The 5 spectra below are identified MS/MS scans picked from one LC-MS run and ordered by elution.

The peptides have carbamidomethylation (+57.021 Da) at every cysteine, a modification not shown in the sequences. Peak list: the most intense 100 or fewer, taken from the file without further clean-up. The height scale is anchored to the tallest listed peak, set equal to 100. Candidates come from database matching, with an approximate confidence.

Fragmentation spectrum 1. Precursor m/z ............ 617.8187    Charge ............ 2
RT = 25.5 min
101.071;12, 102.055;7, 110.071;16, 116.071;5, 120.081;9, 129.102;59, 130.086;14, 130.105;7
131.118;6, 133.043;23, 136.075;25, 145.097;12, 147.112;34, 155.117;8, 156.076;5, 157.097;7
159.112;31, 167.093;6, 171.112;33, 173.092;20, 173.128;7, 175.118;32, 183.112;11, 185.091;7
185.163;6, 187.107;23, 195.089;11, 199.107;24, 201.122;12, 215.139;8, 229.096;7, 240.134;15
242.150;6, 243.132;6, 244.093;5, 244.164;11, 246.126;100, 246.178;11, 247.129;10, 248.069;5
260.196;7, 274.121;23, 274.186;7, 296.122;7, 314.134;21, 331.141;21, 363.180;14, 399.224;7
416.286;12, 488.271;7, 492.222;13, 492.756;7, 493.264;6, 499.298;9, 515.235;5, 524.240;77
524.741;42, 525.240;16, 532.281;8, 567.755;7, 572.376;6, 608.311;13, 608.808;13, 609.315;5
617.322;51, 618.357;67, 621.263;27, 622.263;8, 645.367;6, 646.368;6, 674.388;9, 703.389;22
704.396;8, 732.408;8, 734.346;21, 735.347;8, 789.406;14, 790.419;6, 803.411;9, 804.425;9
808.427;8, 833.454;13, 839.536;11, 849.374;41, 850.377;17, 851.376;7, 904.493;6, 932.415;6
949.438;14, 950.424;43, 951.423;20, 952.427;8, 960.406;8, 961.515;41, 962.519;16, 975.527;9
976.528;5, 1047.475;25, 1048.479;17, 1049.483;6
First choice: CLGATCGVGLVK
Reliability: 0.99
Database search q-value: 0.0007
Annotation: a2 246.13; y1-H2O 129.10; y10 961.52; y1 147.11; a1 133.04; b2 274.12; b3 331.14; y10 iso1 962.52; y1-NH3 130.09; y8 833.45; y4 416.29; y2 246.18; a2 iso1 247.13; y7 732.41; y1-H2O iso1 130.11; y9 904.49; y6 572.38; int. LGA 242.15

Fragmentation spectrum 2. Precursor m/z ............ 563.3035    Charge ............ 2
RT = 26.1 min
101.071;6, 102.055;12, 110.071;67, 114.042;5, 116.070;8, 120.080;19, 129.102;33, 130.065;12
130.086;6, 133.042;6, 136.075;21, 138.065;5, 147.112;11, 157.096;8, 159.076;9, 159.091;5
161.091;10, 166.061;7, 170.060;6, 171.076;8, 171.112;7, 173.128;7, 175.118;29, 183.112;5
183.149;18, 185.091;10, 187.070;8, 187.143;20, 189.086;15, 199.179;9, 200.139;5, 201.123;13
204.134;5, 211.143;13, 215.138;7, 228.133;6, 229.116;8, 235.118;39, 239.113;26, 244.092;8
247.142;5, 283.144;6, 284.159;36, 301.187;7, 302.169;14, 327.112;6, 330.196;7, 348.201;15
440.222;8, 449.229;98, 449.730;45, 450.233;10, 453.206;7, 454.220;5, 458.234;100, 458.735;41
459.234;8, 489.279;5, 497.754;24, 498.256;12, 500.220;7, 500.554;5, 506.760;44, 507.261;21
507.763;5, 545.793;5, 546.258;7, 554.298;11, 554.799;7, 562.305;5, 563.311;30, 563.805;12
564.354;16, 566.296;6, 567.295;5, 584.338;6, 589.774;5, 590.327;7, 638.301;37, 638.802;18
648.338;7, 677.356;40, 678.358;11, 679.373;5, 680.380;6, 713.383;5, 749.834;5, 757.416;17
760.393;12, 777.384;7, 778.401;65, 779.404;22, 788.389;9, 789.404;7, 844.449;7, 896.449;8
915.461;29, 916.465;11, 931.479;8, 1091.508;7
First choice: LPHTSTSGVAR
Reliability: 0.99
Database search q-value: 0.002
Annotation: y9++ 458.23; y9-H2O++ 449.23; immonium H 110.07; y8 778.40; y9-H2O++ iso1 449.73; y10++ 506.76; y9++ iso1 458.74; y7 677.36; int. PH 235.12; int. GV-CO 129.10; y1 175.12; y9 915.46; int. HT 239.11; y10-H2O++ 497.75; y8 iso1 779.40; y10++ iso1 507.26; a2 183.15; b3 348.20; int. TS 189.09; b2 211.14; y10-H2O++ iso1 498.26; y8-H2O 760.39; y7 iso1 678.36; y9 iso1 916.47; precursor-H2O++ 554.30; y9-H2O++ iso2 450.23; int. TS-CO 161.09; y9++ iso2 459.23; int. GV 157.10; int. TS-H2O 171.08; y6 590.33; precursor-H2O++ iso1 554.80; int. VA 171.11; int. GVA 228.13; y5 489.28; y10++ iso2 507.76

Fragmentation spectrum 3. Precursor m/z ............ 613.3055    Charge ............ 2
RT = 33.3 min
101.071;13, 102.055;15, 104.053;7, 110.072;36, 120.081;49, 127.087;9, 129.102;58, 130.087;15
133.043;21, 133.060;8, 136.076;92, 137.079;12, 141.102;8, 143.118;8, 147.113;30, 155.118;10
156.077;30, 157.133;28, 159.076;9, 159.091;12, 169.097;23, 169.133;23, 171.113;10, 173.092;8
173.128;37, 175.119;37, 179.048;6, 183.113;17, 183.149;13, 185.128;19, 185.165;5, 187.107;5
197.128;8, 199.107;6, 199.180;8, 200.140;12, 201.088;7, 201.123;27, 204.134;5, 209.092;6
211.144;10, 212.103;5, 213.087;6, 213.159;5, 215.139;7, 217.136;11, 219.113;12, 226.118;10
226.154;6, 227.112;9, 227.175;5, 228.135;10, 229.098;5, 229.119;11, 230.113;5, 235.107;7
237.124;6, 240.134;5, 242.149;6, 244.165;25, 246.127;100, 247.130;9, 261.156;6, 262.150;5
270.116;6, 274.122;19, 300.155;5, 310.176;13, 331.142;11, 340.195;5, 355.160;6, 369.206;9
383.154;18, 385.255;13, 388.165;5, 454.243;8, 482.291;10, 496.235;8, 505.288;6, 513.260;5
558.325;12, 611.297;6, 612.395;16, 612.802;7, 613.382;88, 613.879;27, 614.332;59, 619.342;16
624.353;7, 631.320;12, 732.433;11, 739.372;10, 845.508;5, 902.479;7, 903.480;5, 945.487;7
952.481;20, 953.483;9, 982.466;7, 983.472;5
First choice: CLGGVDGINLAH
Reliability: 0.95
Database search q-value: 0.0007
Annotation: a2 246.13; immonium H 110.07; y1 156.08; a1 133.04; y10 952.48; b2 274.12; b3 331.14; y7 739.37; int. LGG 228.14; y10 iso1 953.48; a2 iso1 247.13; y2 227.11; y4 454.24; b10-NH3 982.47; y6 624.35; b4 388.17; b10-NH3 iso1 983.47; y3 340.20

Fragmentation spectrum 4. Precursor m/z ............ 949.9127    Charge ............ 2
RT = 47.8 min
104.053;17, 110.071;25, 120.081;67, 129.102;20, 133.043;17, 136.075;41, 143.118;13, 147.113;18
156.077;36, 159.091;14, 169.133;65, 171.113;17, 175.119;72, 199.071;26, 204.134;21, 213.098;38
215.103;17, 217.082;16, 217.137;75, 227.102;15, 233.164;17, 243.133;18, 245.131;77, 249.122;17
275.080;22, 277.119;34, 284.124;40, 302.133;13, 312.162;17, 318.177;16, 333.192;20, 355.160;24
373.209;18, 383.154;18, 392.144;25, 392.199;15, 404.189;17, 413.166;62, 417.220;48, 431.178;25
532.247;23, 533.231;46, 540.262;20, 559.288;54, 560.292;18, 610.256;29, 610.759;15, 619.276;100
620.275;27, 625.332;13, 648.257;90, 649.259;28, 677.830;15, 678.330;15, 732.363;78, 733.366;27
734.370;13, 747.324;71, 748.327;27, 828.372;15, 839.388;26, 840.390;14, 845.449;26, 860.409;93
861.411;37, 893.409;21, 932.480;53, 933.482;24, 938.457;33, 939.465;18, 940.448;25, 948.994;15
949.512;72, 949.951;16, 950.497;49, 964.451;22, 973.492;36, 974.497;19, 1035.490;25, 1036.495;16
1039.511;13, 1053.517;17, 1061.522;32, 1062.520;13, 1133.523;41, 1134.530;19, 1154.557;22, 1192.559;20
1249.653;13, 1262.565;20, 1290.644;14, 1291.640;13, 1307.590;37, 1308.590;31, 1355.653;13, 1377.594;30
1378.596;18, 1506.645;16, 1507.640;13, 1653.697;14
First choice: LMFEDECILVDENDR as its M+1 isotope
Reliability: 0.90
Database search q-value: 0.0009
Annotation: y7 860.41; y5 648.26; b2 245.13; a2 217.14; y1 175.12; y6 747.32; immonium F 120.08; y4 533.23; y9 1133.52; y7 iso1 861.41; y8 973.49; y11 1377.59; y5 iso1 649.26; y6 iso1 748.33; int. FED 392.14; y10 1262.57; y8 iso1 974.50; y9 iso1 1134.53; y11 iso1 1378.60; y3 404.19; immonium C(cam) 133.04; immonium M 104.05; y12 1506.65; b3 392.20; y13 1653.70; y12 iso1 1507.64

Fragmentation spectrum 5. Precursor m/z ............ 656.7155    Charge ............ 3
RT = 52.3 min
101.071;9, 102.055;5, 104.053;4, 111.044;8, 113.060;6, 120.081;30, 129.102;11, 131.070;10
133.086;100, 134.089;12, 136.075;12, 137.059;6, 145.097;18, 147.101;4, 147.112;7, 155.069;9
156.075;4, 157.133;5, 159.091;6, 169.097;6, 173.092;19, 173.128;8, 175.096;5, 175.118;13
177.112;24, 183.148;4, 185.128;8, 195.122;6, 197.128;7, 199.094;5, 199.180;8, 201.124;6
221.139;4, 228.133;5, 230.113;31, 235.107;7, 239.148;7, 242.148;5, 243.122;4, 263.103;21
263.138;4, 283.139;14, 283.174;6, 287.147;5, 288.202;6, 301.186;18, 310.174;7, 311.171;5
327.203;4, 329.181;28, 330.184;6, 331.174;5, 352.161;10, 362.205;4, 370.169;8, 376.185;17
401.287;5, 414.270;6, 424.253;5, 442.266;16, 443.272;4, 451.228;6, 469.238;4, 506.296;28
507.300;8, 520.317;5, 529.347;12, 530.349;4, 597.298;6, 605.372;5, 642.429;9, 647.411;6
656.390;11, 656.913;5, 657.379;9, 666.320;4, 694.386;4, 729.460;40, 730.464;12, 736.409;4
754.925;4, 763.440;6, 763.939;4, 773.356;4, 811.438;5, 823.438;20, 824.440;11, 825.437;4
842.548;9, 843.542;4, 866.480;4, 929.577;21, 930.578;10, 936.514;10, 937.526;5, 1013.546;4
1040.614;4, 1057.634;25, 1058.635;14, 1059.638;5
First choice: TAGVIPANSVQSISIQLLR as its M+1 isotope
Reliability: 0.99
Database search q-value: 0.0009
Annotation: y6 729.46; b3 230.11; b4 329.18; y9 1057.63; y8 929.58; b2 173.09; a2 145.10; a4 301.19; b5 442.27; int. PAN 283.14; y9 iso1 1058.64; y1 175.12; y6 iso1 730.46; y4 529.35; y8 iso1 930.58; y7 842.55; y5 642.43; immonium Q 101.07; int. PANS 370.17; int. PANSVQ 597.30; y2 288.20; b4 iso1 330.18; a5 414.27; y14++ 763.44; b4-H2O 311.17; y9-H2O++ 520.32; y3 401.29; y9 iso2 1059.64; b5-H2O 424.25; int. AGV 228.13; b9 811.44; y14++ iso1 763.94; y9-NH3 1040.61; b5 iso1 443.27; y14-NH3++ 754.93; int. PANSV 469.24; y4 iso1 530.35

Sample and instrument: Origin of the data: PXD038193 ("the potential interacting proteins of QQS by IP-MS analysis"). The sample analysed here came from Arabidopsis thaliana. The study looks for proteins that interact with QQS in Arabidopsis anthers at flower stages 12-15. Anthers from plants overexpressing tagged QQS (35S:QQS-Flag or 35S:QQS-GFP) and from wild type were immunoprecipitated with anti-FLAG or anti-GFP and analysed by MS. Wild type serves as the background control for each tag. Sample details: material: anthers; time: flower stage 12-15; genotype: QQS overexpression (35S:QQS-Flag); extract: anti-FLAG immunoprecipitation. enzyme=trypsin. Fragmentation: HCD; instrument: LTQ.